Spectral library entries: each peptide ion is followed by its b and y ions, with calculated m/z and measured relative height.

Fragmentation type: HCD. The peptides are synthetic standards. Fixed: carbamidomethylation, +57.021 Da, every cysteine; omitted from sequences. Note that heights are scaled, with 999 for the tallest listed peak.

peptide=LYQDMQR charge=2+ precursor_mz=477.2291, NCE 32
677.30: 999 = y5
840.37: 382 = y6
549.24: 355 = y4
434.22: 261 = y3
175.12: 121 = y1
277.15: 84 = b2
303.18: 49 = y2
420.69: 24 = y6^2+
405.21: 7 = b3

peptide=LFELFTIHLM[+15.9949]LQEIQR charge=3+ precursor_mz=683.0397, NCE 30
893.98: 999 = y14^2+
829.46: 721 = y13^2+
772.92: 659 = y12^2+
261.16: 523 = b2
390.20: 354 = b3
699.38: 294 = y11^2+
592.32: 293 = y9^2+
175.12: 274 = y1
1046.57: 263 = y8
1183.63: 227 = y9
967.51: 223 = y15^2+
933.48: 101 = y7
673.36: 65 = y5
416.26: 63 = y3

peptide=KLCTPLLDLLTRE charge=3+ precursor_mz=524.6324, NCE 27
518.29: 999 = y4
713.40: 826 = b6
405.21: 705 = y3
746.40: 699 = y6
941.51: 414 = b8
631.38: 342 = y5
503.26: 235 = b4
859.49: 144 = y7
471.26: 137 = b8^2+
300.66: 131 = b5^2+
826.49: 128 = b7
316.19: 100 = y5^2+
1054.60: 85 = b9
712.92: 67 = b12^2+
527.80: 66 = b9^2+
148.06: 66 = y1
304.16: 61 = y2
600.32: 61 = b5
413.75: 58 = b7^2+
402.22: 57 = b3
357.20: 53 = b6^2+
259.65: 44 = y4^2+
430.25: 41 = y7^2+
373.71: 29 = y6^2+
242.19: 15 = b2
535.32: 15 = y9^2+
634.87: 14 = b11^2+
585.84: 13 = y10^2+
584.34: 11 = b10^2+
252.14: 7 = b4^2+
972.57: 6 = y8